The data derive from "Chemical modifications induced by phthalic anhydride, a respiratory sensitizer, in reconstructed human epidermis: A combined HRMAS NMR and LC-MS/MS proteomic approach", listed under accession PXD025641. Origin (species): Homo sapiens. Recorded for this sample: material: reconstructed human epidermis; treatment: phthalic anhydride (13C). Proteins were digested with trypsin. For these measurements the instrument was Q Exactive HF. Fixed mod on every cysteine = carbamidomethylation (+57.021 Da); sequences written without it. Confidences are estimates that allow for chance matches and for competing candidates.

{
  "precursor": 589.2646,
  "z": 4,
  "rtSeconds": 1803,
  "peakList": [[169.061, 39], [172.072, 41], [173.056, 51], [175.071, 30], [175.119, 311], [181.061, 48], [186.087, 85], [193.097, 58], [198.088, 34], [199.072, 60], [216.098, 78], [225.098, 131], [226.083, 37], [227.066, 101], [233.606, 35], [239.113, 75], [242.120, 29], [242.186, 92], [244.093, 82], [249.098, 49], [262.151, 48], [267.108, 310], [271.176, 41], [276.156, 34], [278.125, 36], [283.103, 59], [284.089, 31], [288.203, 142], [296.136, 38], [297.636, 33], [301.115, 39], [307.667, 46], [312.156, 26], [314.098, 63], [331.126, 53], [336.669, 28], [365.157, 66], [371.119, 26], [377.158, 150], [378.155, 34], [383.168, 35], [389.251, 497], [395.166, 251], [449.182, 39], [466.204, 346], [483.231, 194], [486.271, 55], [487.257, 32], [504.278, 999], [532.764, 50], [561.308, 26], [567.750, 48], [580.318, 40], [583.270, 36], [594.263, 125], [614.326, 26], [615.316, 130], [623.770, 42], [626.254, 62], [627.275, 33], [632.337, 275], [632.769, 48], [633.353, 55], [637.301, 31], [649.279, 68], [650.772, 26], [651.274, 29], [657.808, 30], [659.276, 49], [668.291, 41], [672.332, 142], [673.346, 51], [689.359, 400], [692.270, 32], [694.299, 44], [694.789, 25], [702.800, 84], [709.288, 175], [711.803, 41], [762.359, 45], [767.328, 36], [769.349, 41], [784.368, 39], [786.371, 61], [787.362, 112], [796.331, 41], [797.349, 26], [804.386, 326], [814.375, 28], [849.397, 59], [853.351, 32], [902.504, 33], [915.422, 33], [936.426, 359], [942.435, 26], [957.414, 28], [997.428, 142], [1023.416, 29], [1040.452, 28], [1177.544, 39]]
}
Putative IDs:
#1 HEQAQDSSR(+0.98)HSASQDGQDTIR - 0.90
Modified residues: citrullination on R9; Molecular formula: C91H144N34O40; Error: +0.6 ppm; Intensity explained: 71%; Bond coverage: 17 of 20; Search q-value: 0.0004; Organism: Homo sapiens; Observed mass: 2353.029 Da
Fragment ions:
173.056 int. DG
175.071 int. SS
175.119 y1+
186.087 int. GQ
198.088 b3++
216.098 int. SQ
225.098 int. HS
233.606 b4++
239.113 a2+
244.093 int. QD
249.098 b2-H2O+
267.108 b2+
271.176 y2-NH3+
278.125 int. HSA-H2O
288.203 y2+
296.136 int. HSA
297.636 b5++
301.115 int. QDG
307.667 y5-H2O++
331.126 int. QDS
336.669 y6-NH3++
377.158 b3-H2O+
383.168 int. HSAS
389.251 y3+
395.166 b3+
449.182 b4-NH3+
466.204 b4+
486.271 y4-H2O+
504.278 y4+
594.263 b5+
614.326 y5-H2O+
615.316 y5-NH3+
623.770 b11-H2O++
632.337 y5+
632.769 b11++
657.808 y12++
659.276 b12-H2O++
668.291 b12++
672.332 y6-NH3+
689.359 y6+
692.270 b6-NH3+
702.800 b13-H2O++
709.288 b6+
711.803 b13++
786.371 y7-H2O+
787.362 y7-NH3+
804.386 y7+
814.375 y15-H2O++
853.351 b16-NH3++
915.422 y8-NH3+
1023.416 b9-NH3+
1177.544 y11+